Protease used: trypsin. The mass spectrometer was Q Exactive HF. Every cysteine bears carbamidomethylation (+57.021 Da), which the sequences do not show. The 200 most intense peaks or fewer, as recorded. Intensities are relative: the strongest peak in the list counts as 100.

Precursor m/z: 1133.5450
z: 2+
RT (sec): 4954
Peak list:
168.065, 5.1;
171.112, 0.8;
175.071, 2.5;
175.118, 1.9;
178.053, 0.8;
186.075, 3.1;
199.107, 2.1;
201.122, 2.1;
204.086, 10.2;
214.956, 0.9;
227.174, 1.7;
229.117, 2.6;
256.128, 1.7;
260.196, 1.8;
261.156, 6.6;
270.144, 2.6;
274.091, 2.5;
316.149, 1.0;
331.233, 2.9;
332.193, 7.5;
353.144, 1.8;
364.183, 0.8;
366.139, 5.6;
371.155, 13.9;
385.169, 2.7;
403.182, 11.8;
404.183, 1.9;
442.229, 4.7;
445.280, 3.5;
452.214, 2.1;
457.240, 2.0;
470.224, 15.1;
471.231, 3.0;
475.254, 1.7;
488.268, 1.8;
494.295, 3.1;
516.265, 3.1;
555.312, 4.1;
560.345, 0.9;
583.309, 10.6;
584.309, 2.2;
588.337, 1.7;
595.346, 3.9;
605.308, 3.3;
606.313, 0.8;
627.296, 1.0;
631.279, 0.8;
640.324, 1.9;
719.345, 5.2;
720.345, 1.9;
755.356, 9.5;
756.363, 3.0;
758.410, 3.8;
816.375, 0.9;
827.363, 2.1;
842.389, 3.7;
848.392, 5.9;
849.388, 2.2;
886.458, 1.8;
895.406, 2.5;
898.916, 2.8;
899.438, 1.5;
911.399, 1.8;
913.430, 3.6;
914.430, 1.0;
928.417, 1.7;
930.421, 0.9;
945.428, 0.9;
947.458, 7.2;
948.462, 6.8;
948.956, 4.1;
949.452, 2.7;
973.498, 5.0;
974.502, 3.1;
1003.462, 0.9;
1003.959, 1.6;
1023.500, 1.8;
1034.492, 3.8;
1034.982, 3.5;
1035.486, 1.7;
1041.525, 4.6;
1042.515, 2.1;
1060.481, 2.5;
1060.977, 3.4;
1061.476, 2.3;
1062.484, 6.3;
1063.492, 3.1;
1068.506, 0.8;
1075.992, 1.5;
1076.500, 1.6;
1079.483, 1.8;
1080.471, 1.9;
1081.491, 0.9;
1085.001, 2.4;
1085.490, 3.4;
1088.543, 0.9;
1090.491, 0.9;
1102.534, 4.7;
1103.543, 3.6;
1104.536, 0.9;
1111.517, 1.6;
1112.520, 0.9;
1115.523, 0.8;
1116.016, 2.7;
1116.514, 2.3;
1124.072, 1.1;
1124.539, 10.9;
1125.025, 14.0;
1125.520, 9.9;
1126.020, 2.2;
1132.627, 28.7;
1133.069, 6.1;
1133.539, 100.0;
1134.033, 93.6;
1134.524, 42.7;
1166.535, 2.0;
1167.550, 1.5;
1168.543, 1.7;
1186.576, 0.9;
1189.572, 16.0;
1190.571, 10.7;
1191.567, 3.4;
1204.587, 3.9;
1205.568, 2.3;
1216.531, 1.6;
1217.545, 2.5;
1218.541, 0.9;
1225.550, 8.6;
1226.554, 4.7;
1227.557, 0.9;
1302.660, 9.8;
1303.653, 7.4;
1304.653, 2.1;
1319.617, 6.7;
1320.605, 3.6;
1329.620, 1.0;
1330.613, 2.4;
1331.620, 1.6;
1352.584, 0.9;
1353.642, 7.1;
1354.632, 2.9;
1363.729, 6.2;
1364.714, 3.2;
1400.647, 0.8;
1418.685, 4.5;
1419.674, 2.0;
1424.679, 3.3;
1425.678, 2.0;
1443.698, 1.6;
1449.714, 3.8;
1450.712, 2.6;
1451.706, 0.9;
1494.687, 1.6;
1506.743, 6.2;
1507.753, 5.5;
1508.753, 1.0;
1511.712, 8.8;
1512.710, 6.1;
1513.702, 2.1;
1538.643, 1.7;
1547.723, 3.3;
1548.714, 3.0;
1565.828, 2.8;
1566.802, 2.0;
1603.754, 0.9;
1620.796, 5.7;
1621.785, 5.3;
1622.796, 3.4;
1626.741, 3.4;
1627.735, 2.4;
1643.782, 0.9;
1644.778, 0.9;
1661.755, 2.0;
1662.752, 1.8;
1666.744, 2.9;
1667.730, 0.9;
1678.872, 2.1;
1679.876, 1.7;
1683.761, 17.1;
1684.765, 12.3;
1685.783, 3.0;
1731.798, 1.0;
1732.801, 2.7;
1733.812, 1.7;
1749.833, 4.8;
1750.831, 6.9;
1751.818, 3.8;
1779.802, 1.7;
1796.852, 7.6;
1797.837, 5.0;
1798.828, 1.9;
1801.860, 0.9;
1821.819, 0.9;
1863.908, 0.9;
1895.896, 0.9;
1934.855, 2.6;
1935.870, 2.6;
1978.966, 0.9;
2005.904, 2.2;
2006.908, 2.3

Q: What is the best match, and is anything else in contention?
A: PTGDVIGDSAKYDVENCLANK
Confidence: highly likely, 90%

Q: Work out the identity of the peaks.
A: 171.11: a2, 199.11: b2, 201.12: int. VE-CO, 229.12: int. VE, 256.13: b3, 261.16: y2, 332.19: y3, 353.14: b4-H2O, 371.16: b4, 442.23: a5, 445.28: y4, 452.21: b5-H2O, 470.22: b5, 471.23: b5 M+1, 555.31: a6, 583.31: b6, 584.31: b6 M+1, 605.31: y5, 606.31: y5 M+1, 640.32: b7, 719.35: y6, 720.35: y6 M+1, 755.36: b8, 756.36: b8 M+1, 842.39: b9, 848.39: y7, 849.39: y7 M+1, 895.41: b10-H2O, 898.92: y16(2+), 911.40: b17(2+), 913.43: b10, 914.43: b10 M+1, 930.42: y8-NH3, 947.46: y8, 948.46: y8 M+1, 1003.46: b19(2+), 1003.96: b19(2+) M+1, 1023.50: b11-H2O, 1034.49: y19(2+), 1041.53: b11, 1060.48: b20(2+), 1060.98: b20(2+) M+1, 1061.48: b20(2+) M+2, 1062.48: y9, 1063.49: y9 M+1, 1075.99: y20-H2O(2+), 1076.50: y20-H2O(2+) M+1, 1085.00: y20(2+), 1124.54: precursor-H2O(2+), 1125.03: precursor-NH3(2+), 1125.52: precursor-NH3(2+) M+1, 1126.02: precursor-NH3(2+) M+2, 1133.54: precursor(2+), 1134.03: precursor(2+) M+1, 1186.58: b12-H2O, 1204.59: b12, 1225.55: y10, 1226.55: y10 M+1, 1227.56: y10 M+2, 1319.62: b13, 1353.64: y11, 1418.69: b14, 1424.68: y12, 1425.68: y12 M+1, 1494.69: y13-NH3, 1511.71: y13, 1512.71: y13 M+1, 1513.70: y13 M+2, 1547.72: b15, 1548.71: b15 M+1, 1626.74: y14, 1627.74: y14 M+1, 1661.76: b16, 1662.75: b16 M+1, 1666.74: y15-NH3, 1683.76: y15, 1684.77: y15 M+1, 1779.80: y16-NH3, 1796.85: y16, 1895.90: y17, 1934.86: b18, 1935.87: b18 M+1, 2005.90: b19, 2006.91: b19 M+1

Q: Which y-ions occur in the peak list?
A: y2, y3, y4, y5, y6, y7, y8, y9, y10, y11, y12, y13, y14, y15, y16, y17, y19 and y20.